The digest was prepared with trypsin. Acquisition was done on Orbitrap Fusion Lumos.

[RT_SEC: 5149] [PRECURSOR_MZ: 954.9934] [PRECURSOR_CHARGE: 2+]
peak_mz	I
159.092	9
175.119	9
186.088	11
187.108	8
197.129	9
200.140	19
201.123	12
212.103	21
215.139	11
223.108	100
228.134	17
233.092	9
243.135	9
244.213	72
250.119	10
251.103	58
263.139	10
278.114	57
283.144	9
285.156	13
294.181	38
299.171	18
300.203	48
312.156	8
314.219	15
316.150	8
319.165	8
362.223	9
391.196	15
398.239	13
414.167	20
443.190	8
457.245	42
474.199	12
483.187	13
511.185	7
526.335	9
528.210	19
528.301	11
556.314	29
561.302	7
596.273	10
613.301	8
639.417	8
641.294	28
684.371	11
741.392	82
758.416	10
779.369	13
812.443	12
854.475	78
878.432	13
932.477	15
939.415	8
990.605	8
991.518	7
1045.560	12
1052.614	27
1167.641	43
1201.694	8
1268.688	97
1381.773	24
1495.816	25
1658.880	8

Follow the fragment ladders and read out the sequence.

From precursor m/z 954.9934 and charge 2+, the neutral mass comes to 1907.972 Da.

y ladder, read from the C-terminal end, beginning with water plus a proton (19.018):
y2 294.181: +275.163 = a mass that would fit F + K
y3 457.245: +163.064 = Y
y4 556.314: +99.069 = V
y5 684.371: +128.057 = Q
y6 741.392: +57.021 = G
y7 854.475: +113.083 = L/I
y9 1052.614: +198.139 = tentatively V + V
y10 1167.641: +115.027 = D
y11 1268.688: +101.047 = T
y12 1381.773: +113.085 = L/I
y13 1495.816: +114.043 = N
y14 1658.880: +163.064 = Y
From the last y ion up to MH+: 250.10 = a mass that would fit S + Y

b ladder, read from the N-terminal end, beginning with a proton (1.007):
b2 251.103: +250.096 = a mass that would fit S + Y
b3 414.167: +163.064 = Y
b4 528.210: +114.043 = N
b5 641.294: +113.084 = L/I

Together the steps give <gap 250.096>YNLTD<gap 198.139>LGQVY<gap 275.163>, with each open stretch written as its mass. I and L are not distinguished.

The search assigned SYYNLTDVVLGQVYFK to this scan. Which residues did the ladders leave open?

Gap 250.096 -> SY (250.095)
Gap 198.139 -> VV (198.137)
Gap 275.163 -> FK (275.163)
Whole peptide: calculated 1907.967 Da, measured 1907.972.

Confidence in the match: 0.99
Peak annotations: 186.088 internal GQ | 197.129 internal LT-H2O | 200.140 internal NL-CO | 215.139 internal LT | 223.108 a2 | 228.134 internal NL | 233.092 b2-H2O | 250.119 internal YN-CO | 251.103 b2 | 263.139 internal VY | 278.114 internal YN | 285.156 internal GQV | 294.181 y2 | 299.171 internal LGQ | 316.150 internal TDV | 391.196 internal YNL | 398.239 internal VLGQ | 414.167 b3 | 457.245 y3 | 511.185 b4-NH3 | 528.210 b4 | 556.314 y4 | 613.301 a5 | 641.294 b5 | 684.371 y5 | 741.392 y6 | 854.475 y7 | 939.415 b8-NH3 | 1052.614 y9 | 1167.641 y10 | 1268.688 y11 | 1381.773 y12 | 1495.816 y13 | 1658.880 y14